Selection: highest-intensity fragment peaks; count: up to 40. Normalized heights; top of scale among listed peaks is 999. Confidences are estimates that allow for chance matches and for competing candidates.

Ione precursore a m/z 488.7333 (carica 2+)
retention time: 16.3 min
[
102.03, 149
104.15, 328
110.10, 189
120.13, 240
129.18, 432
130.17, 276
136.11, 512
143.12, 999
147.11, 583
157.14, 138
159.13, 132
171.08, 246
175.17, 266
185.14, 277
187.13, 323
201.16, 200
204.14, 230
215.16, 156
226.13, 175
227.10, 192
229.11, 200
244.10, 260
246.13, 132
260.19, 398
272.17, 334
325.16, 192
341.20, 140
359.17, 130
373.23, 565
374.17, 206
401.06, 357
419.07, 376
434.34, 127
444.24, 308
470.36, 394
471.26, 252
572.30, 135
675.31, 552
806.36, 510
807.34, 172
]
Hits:
* GLMCQAPEK (firm)
Modifications: none; Chemical formula: C40H69N11O13S2; Theoretical neutral mass: 975.4518 Da; Bonds covered: 6 of 8; Protein match: Leucine-rich repeat transmembrane protein FLRT3 (Flrt3, Q8BGT1); Position in protein: 331-339; Protein's organism: Mus musculus; Residues the ladder does not order: G1-L2, P7-E8
Identified fragments:
147.11  y1
373.23  y3
444.24  y4
572.30  y5
675.31  y6
806.36  y7
171.08  b2
129.18  y1-18
143.12  a2
104.15  imm M
374.17  y3 isotope
807.34  y7 isotope

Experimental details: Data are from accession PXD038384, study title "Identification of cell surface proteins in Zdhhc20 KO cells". Sample organism: Mus musculus. Recorded for this sample: material: pancreatic cancer cells; genotype: wild type (parental); extract: cell surface biotinylation enrichment. Proteins were digested with trypsin. Instrument: Orbitrap Fusion Lumos, HCD. Fragment masses are of low resolution, good to about 0.5 m/z.